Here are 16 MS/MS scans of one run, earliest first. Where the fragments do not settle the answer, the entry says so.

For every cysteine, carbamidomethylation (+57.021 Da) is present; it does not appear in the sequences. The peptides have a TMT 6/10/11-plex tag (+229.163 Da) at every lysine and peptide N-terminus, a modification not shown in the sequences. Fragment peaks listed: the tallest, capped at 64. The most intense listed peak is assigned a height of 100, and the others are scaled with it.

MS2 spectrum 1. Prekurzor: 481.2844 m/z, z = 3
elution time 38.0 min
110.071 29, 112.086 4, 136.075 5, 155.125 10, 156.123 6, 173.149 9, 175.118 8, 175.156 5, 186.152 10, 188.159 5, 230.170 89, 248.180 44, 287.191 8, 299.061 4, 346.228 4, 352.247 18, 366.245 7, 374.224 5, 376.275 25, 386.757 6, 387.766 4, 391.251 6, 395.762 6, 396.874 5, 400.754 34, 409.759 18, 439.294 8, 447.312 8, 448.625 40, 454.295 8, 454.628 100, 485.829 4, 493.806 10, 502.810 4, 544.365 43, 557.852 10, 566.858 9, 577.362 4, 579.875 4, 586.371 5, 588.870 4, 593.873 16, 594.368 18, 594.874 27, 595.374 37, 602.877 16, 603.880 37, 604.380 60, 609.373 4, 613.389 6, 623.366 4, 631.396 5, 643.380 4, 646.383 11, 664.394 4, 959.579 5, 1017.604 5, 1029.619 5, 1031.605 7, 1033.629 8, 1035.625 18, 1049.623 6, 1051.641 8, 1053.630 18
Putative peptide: GSKS[Phospho]PAK [99%]
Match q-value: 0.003
Protein's organism: Homo sapiens
Labelled peaks:
230.170 cleaved tag
544.365 y3
448.625 precursor-H3PO4^3
400.754 b4-H3PO4^2
376.275 y1
287.191 b1
447.312 y2
366.245 b3^2
613.389 y4-H3PO4
374.224 b2
346.228 a2
485.829 y5-H3PO4^2

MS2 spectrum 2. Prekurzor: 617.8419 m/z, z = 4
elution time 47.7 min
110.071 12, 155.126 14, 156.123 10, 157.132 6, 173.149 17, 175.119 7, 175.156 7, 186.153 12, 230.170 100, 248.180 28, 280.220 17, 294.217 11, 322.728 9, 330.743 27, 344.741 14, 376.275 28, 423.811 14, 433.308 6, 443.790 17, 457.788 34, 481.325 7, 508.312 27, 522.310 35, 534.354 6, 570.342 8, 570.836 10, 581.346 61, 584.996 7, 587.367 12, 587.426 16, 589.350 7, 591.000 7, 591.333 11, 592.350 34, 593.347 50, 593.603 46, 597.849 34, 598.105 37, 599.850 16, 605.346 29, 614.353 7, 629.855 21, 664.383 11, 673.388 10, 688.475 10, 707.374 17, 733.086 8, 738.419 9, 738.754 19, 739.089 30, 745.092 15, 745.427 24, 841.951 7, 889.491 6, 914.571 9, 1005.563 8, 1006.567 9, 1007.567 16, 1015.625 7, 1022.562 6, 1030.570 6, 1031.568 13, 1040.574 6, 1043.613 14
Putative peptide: KTPEEPS[Phospho]PKDSEK [99%]
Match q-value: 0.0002
Protein's organism: Homo sapiens
Labelled peaks:
230.170 cleaved tag
581.346 y6^2
593.347 precursor-H3PO4^4
593.603 precursor-H3PO4^4 iso1
522.310 b5^2
457.788 b4^2
592.350 y3
605.346 b7-H3PO4^2
376.275 y1
707.374 y4
587.426 b1
1043.613 b5
344.741 b2^2
664.383 y8-H3PO4^2
294.217 b1^2
570.836 b6^2
688.475 b2
914.571 b4
570.342 internal PKD
841.951 y11-H3PO4^2

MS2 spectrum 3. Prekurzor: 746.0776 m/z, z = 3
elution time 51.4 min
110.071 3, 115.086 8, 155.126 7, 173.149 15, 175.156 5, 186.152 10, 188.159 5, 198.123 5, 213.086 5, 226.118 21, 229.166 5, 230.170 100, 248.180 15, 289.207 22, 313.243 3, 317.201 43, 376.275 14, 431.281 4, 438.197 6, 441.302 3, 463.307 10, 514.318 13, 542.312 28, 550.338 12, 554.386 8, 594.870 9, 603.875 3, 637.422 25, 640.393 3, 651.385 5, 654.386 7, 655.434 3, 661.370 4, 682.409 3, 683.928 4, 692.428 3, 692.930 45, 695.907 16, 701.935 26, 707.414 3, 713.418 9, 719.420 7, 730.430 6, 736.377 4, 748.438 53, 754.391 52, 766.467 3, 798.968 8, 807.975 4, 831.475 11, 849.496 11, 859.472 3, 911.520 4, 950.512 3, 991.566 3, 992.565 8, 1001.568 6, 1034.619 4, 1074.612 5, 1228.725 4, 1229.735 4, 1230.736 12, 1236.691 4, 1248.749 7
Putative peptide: SPQPDPVKT[Phospho]PTSSK [99%]
Protein's organism: Homo sapiens
Labelled peaks:
230.170 cleaved tag
748.438 y5
754.391 b5
692.930 y9-H3PO4^2
317.201 b1
542.312 b3
289.207 a1
226.118 internal PQ
695.907 b9-H3PO4^2
376.275 y1
514.318 a3
550.338 y3
831.475 y6-H3PO4
463.307 y2
594.870 y7-H3PO4^2
713.418 precursor-H3PO4^3
798.968 y11-H3PO4^2
554.386 internal PVK
654.386 b8^2
730.430 y5-H2O
438.197 internal PQPD
213.086 internal PD
651.385 y4
198.123 internal PQ-CO
911.520 y13-H3PO4^2
736.377 b5-H2O
766.467 internal PDPVK
950.512 b7

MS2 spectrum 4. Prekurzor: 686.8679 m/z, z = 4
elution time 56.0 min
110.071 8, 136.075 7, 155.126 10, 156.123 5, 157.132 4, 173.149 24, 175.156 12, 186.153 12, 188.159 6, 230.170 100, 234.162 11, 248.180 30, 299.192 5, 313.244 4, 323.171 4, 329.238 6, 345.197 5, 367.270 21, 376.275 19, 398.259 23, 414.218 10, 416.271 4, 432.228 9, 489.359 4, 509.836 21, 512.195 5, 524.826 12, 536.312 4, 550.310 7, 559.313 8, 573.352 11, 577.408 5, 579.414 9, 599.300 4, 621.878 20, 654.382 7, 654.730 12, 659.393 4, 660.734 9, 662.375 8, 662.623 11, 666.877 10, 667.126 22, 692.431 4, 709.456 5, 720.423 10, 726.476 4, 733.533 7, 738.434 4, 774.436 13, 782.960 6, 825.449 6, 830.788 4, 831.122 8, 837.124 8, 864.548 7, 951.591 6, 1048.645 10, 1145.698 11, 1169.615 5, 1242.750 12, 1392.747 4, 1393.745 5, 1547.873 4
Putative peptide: S[Phospho]DQEAKPSTEDLGDKK [90%]
Protein's organism: Homo sapiens
Labelled peaks:
230.170 cleaved tag
367.270 y2^2
509.836 y5^2
376.275 y1
774.436 y10^2
662.623 precursor-H3PO4^4 iso1
414.218 b2-H3PO4
662.375 precursor-H3PO4^4
550.310 b6-H3PO4^2
733.533 y2
512.195 b2
659.393 y12^3
1547.873 y10
416.271 y3-NH3^2
599.300 b6^2

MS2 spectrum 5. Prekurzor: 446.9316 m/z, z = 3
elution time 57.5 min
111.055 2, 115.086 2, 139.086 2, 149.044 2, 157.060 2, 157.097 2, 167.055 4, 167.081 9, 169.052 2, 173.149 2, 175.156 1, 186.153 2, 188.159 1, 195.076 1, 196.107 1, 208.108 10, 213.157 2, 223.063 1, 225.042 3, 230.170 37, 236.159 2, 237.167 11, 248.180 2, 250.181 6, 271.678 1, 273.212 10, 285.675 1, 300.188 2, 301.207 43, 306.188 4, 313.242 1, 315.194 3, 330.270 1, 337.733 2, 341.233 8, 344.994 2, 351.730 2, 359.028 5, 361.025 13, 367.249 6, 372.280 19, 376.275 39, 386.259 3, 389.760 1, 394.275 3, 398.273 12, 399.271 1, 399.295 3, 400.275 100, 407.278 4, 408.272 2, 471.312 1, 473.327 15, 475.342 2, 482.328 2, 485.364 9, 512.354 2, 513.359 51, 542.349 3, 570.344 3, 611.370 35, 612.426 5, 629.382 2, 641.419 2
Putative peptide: AVIVSS[Phospho]PK [90%]; AVIVS[Phospho]SPK [5%]
The doubt is over which residue is modified.
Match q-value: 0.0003
Protein's organism: Homo sapiens
Labelled peaks (top candidate):
400.275 b2
513.359 b3
301.207 b1
376.275 y1
230.170 cleaved tag
372.280 a2
473.327 y2
237.167 y2^2
273.212 a1
485.364 a3
612.426 b4
315.194 y4-H3PO4^2
542.349 y3-H3PO4
300.188 internal IVS
629.382 y4-H3PO4
213.157 internal VI
271.678 y3-H3PO4^2

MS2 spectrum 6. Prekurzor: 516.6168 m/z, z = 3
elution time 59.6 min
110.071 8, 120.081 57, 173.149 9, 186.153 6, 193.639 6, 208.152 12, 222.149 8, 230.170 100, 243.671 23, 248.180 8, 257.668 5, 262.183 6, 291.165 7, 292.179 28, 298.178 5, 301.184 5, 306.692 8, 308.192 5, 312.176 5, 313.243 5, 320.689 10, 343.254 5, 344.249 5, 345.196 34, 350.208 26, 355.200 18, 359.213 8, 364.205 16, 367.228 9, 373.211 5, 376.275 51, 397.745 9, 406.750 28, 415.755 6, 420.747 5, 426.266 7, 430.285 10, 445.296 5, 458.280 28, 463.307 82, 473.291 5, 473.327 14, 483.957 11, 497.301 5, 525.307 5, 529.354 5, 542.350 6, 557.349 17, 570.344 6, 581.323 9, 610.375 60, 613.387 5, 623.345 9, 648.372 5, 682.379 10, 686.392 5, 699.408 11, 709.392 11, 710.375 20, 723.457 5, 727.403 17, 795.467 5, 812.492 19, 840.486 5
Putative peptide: RGAS[Phospho]GSIFSK [95%]
Protein's organism: Homo sapiens
Labelled peaks:
230.170 cleaved tag
463.307 y2
610.375 y3
120.081 imm. F
376.275 y1
292.179 b4-H3PO4^2
727.403 b6-H3PO4
364.205 b6-H3PO4^2
483.957 precursor-H3PO4^3
320.689 b5-H3PO4^2
222.149 b2^2
426.266 b2-NH3
193.639 b1^2
497.301 b3-NH3
257.668 b3^2
420.747 b7-H3PO4^2
840.486 b7-H3PO4
445.296 y2-H2O
723.457 y4

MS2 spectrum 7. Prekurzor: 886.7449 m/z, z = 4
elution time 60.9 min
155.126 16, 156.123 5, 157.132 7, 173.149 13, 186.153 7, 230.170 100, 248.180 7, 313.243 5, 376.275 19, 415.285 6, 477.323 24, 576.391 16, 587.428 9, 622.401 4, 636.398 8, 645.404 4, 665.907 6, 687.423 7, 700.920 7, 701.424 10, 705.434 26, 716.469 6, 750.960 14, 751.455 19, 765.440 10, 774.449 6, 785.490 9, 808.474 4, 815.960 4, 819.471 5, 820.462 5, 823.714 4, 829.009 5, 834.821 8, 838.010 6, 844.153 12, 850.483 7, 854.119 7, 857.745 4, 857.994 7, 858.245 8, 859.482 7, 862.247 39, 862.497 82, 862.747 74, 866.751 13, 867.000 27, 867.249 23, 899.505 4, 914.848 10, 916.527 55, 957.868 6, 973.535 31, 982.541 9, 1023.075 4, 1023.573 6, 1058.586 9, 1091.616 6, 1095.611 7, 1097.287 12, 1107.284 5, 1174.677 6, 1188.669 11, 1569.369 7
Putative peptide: KES[Phospho]KEEETSIDVAGKPNEVTK [98%]
Protein's organism: Homo sapiens
Labelled peaks:
230.170 cleaved tag
862.497 precursor-H3PO4^4 iso1
862.747 precursor-H3PO4^4 iso2
916.527 y6
862.247 precursor-H3PO4^4
973.535 b11-H3PO4^2
705.434 y4
477.323 y2
376.275 y1
576.391 y3
750.960 y10^2
701.424 y9^2
765.440 b7-H3PO4^2
1058.586 b13-H3PO4^2
587.428 b1
785.490 b3-H3PO4
636.398 b5-H3PO4^2
859.482 b9-H3PO4^2
687.423 y4-H2O
700.920 b6-H3PO4^2
665.907 y8^2
716.469 b2
1023.573 y15^2
819.471 y5
899.505 y6-NH3
1023.075 b12-H3PO4^2
815.960 b8-H3PO4^2
808.474 y11^2

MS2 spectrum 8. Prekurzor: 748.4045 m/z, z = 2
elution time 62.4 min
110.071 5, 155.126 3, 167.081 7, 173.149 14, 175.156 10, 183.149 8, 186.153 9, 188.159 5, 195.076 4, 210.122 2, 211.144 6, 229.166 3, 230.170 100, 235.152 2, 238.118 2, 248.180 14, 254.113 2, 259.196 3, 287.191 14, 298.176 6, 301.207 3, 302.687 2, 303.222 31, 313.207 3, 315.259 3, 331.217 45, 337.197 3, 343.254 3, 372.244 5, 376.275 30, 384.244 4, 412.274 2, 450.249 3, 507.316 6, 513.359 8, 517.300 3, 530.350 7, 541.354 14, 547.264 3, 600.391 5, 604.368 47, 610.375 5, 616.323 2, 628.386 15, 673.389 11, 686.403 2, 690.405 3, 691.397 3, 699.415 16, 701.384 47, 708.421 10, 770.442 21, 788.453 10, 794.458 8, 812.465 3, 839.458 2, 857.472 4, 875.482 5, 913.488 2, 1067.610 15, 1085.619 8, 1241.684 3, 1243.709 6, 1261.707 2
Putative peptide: TPLSPS[Phospho]PMK [90%]; TPLS[Phospho]PSPMK [5%]
The doubt is over which residue is modified.
Protein's organism: Homo sapiens
Labelled peaks (top candidate):
230.170 cleaved tag
604.368 y3
331.217 b1
303.222 a1
376.275 y1
770.442 y5-H3PO4
699.415 precursor-H3PO4^2
628.386 b4
1067.610 y8-H3PO4
541.354 b3
673.389 y4-H3PO4
513.359 a3
183.149 internal PL-CO
794.458 b6-H3PO4
507.316 y2
211.144 internal PL
298.176 internal PLS
600.391 a4
610.375 b4-H2O
857.472 y6-H3PO4
337.197 y4-H3PO4^2

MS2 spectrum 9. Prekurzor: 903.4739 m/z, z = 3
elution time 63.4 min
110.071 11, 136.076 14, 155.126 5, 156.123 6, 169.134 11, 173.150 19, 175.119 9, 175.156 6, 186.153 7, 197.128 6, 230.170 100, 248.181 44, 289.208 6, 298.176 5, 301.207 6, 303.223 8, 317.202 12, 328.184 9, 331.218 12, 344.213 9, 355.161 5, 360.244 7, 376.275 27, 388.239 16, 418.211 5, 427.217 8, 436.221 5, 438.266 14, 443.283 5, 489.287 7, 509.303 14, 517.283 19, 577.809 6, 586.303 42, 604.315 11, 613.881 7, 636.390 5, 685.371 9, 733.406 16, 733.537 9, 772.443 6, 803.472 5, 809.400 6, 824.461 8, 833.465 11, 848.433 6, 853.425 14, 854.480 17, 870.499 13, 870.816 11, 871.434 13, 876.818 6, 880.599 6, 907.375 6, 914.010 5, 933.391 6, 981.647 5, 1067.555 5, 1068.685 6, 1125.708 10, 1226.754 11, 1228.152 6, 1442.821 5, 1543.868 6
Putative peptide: SAESPTS[Phospho]PVTSETGSTFKK [45%]; SAESPT[Phospho]SPVTSETGSTFKK [35%]; SAES[Phospho]PTSPVTSETGSTFKK [20%]
The doubt is over which residue is modified.
Protein's organism: Homo sapiens
Labelled peaks (top candidate):
230.170 cleaved tag
586.303 b4-H2O
376.275 y1
517.283 b3
388.239 b2
871.434 b7-H3PO4
870.499 y12^2
317.202 b1
604.315 b4
1226.754 y7
870.816 precursor-H3PO4^3
1125.708 y6
733.537 y2
613.881 y7^2
360.244 a2
489.287 a3
880.599 y3
772.443 y10^2
1543.868 y10
289.208 a1
1068.685 y5
1442.821 y9
1067.555 b9-H3PO4
981.647 y4
298.176 internal PVT

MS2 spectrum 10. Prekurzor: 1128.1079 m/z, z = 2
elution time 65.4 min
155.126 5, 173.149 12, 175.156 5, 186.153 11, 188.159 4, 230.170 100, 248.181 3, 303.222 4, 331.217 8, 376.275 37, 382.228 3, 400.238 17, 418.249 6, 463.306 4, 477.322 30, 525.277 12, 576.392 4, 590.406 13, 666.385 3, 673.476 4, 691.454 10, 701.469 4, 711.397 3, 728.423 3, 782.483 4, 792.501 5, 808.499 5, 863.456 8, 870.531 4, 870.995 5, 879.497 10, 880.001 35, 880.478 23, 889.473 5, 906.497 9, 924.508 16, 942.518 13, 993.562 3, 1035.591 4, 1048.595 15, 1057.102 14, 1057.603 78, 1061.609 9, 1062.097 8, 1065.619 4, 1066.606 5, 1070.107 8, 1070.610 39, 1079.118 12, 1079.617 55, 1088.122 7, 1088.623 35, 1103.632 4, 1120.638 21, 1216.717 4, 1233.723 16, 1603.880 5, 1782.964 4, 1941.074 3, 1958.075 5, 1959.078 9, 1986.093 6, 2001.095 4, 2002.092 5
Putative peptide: TS[Phospho]PGRVDLPGSSTTLTK [90%]
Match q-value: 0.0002
Protein's organism: Homo sapiens
Labelled peaks:
230.170 cleaved tag
376.275 y1
477.322 y2
1120.638 y9
400.238 b2-H3PO4
924.508 b7-H3PO4
1233.723 y10
590.406 y3
525.277 internal PGRVD
1079.118 precursor-H3PO4^2
691.454 y4
879.497 y15^2
331.217 b1
792.501 y5
303.222 a1

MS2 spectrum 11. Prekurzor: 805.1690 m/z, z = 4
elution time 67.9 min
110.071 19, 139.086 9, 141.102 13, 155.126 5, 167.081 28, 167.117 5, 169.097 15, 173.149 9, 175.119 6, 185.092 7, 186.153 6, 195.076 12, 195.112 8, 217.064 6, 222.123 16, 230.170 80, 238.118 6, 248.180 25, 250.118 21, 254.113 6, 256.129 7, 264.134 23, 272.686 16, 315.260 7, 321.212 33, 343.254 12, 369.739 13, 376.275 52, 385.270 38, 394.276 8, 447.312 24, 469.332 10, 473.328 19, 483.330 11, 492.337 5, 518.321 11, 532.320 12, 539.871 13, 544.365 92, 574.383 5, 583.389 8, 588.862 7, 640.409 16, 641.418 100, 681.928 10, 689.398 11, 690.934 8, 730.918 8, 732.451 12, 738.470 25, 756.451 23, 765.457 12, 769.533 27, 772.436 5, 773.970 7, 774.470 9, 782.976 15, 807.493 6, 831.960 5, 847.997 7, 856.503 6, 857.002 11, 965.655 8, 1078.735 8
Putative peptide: LKS[Phospho]PVLSNTTTEPASTM[Oxidation]S[Phospho]PPPAK [75%]; LKS[Phospho]PVLSNTTTEPAS[Phospho]TM[Oxidation]SPPPAK [10%]; LKS[Phospho]PVLSNTTTEPAST[Phospho]M[Oxidation]SPPPAK [5%]
The doubt is over which residue is modified.
Protein's organism: Homo sapiens
Labelled peaks (top candidate):
641.418 y4
544.365 y3
230.170 cleaved tag
376.275 y1
385.270 b3-H3PO4^2
321.212 y4^2
769.533 b3-H3PO4
738.470 y5
447.312 y2
640.409 b8-H3PO4^2
272.686 y3^2
169.097 internal PA
369.739 y5^2
539.871 b6-H3PO4^2
141.102 internal PA-CO
343.254 b1
532.320 b5^2
857.002 b12-H3PO4^2 iso1
483.330 b5-H3PO4^2
689.398 b8^2
583.389 b7-H3PO4^2
690.934 b9-H3PO4^2
1078.735 b6-H3PO4
730.918 b9-H2O^2
965.655 b5-H3PO4
195.112 internal PP
315.260 a1
588.862 b6^2
256.129 internal PAS
238.118 internal PAS-H2O
807.493 y6-H3PO4
856.503 b12-H3PO4^2
167.117 internal PP-CO
831.960 b11-H2O^2

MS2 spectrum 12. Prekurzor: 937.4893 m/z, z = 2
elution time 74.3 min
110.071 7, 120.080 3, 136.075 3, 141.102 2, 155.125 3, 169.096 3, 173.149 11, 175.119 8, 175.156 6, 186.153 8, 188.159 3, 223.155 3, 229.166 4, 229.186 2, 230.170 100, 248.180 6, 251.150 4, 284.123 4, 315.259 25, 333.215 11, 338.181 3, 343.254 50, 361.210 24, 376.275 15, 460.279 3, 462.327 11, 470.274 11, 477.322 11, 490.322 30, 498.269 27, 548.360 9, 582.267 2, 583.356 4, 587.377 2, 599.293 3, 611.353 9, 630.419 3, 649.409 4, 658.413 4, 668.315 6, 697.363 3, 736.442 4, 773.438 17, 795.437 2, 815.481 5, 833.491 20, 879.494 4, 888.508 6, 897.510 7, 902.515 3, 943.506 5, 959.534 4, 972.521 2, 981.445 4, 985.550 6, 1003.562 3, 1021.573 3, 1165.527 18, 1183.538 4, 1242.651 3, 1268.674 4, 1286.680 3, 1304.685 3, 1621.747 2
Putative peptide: LFPADTS[Phospho]PSTATK [90%]; LFPADT[Phospho]SPSTATK [5%]
The doubt is over which residue is modified.
Protein's organism: Homo sapiens
Labelled peaks (top candidate):
230.170 cleaved tag
343.254 b1
490.322 b2
315.259 a1
833.491 y6
773.438 b5
376.275 y1
477.322 y2
462.327 a2
548.360 y3
943.506 b7-H3PO4
815.481 y6-H2O
284.123 internal PAD
649.409 y4
736.442 y5
658.413 b4
902.515 y7-H3PO4
1003.562 y8-H3PO4
630.419 a4
120.080 imm. F
1286.680 y11-H3PO4
587.377 b3

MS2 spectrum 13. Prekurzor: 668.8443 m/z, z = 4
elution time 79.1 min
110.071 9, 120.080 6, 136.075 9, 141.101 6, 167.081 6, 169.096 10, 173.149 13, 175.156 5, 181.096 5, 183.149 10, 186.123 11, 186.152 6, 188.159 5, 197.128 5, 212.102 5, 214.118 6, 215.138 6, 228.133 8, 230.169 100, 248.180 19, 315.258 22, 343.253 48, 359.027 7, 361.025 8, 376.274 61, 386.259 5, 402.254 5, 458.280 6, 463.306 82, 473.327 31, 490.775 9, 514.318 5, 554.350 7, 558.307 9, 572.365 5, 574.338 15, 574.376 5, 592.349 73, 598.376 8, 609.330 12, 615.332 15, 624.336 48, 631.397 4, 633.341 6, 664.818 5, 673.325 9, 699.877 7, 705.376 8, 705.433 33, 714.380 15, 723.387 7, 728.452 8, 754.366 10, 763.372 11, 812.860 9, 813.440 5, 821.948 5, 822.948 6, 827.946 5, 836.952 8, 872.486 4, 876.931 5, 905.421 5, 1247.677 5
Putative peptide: LPNNS[Phospho]SRPST[Phospho]PTINVLESK [30%]; LPNNSS[Phospho]RPST[Phospho]PTINVLESK [20%]; LPNNS[Phospho]SRPS[Phospho]TPTINVLESK [10%]; LPNNSS[Phospho]RPS[Phospho]TPTINVLESK [5%]; anything else [35%]
The doubt is over which residue is modified.
Labelled peaks (top candidate):
230.169 cleaved tag
463.306 y2
592.349 y3
376.274 y1
343.253 b1
705.433 y4
315.258 a1
574.338 y3-H2O
186.123 internal NV-CO
490.775 b7-H3PO4^2
673.325 b10-H3PO4^2
228.133 internal IN
554.350 b3
214.118 internal NV
215.138 internal TI
212.102 internal PN
197.128 internal TI-H2O

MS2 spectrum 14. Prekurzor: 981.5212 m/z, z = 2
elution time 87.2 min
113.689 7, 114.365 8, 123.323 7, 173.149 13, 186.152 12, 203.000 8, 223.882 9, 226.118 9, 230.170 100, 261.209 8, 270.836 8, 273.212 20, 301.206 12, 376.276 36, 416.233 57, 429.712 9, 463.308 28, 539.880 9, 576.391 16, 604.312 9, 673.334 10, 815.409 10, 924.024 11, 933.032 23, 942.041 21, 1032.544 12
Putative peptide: ADTSS[Phospho]QGALVFLSK [90%]; ADTS[Phospho]SQGALVFLSK [5%]
The doubt is over which residue is modified.
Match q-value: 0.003
Protein's organism: Homo sapiens
Labelled peaks (top candidate):
230.170 cleaved tag
416.233 b2
376.276 y1
463.308 y2
273.212 a1
576.391 y3
301.206 b1
673.334 b5-H3PO4
604.312 b4

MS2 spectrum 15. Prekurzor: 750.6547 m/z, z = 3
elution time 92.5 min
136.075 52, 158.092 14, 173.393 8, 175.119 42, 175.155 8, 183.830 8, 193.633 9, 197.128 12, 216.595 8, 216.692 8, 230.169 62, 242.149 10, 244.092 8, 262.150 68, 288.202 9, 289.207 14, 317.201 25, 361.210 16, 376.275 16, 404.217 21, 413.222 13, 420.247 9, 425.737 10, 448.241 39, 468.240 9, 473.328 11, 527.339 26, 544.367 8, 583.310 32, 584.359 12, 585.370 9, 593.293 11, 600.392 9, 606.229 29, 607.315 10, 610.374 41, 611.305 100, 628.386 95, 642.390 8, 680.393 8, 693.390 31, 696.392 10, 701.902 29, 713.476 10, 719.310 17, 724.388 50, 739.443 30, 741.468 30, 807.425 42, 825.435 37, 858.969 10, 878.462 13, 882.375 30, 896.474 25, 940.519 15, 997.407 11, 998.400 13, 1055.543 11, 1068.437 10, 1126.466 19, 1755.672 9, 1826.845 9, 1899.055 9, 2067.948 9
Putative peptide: MSYLTAMGADYLS[Phospho]CDSR [99%]
Protein's organism: Homo sapiens
Labelled peaks:
611.305 b3
262.150 y2
230.169 cleaved tag
136.075 imm. Y
724.388 b4
807.425 b5-H2O
175.119 y1
448.241 b2
825.435 b5
583.310 a3
882.375 y7-H3PO4
606.229 y5-H3PO4
896.474 b6
719.310 y6-H3PO4
361.210 b1
158.092 y1-NH3
878.462 b6-H2O
593.293 b3-H2O
997.407 y8-H3PO4
696.392 a4
1068.437 y9-H3PO4
420.247 a2
244.092 internal GAD

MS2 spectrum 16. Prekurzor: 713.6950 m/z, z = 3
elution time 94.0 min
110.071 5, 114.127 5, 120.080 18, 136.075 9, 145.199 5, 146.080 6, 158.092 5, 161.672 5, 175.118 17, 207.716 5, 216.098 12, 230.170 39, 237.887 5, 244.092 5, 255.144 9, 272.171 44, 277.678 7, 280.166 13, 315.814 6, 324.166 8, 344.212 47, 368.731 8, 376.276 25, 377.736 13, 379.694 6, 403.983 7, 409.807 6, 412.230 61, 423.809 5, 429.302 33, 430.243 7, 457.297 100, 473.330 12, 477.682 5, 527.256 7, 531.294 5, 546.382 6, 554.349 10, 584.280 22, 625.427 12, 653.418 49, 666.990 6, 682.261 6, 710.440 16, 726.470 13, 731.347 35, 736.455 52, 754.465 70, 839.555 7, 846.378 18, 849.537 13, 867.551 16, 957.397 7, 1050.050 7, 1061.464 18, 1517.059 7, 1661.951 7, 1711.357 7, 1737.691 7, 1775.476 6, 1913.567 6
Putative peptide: NLPVTIISQDFGDAS[Phospho]PR [99%]
Protein's organism: Homo sapiens
Labelled peaks:
457.297 b2
754.465 b5
412.230 y4-H3PO4
736.455 b5-H2O
653.418 b4
344.212 b1
272.171 y2
230.170 cleaved tag
731.347 y7-H3PO4
429.302 a2
584.280 y6-H3PO4
1061.464 y10-H3PO4
846.378 y8-H3PO4
120.080 imm. F
175.118 y1
867.551 b6
726.470 a5
849.537 b6-H2O
216.098 internal SQ
554.349 b3
255.144 y2-NH3
839.555 a6
527.256 y5-H3PO4
682.261 y6
158.092 y1-NH3
244.092 internal QD

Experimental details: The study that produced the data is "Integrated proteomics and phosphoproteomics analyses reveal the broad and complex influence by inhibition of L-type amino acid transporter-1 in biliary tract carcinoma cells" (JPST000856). organism=Homo sapiens. Experimental condition: strain: HuCCT1; material: biliary tract cancer cells; extract: IMAC phosphopeptide enrichment. Protein digestion was performed with trypsin. Instrument used: Q Exactive.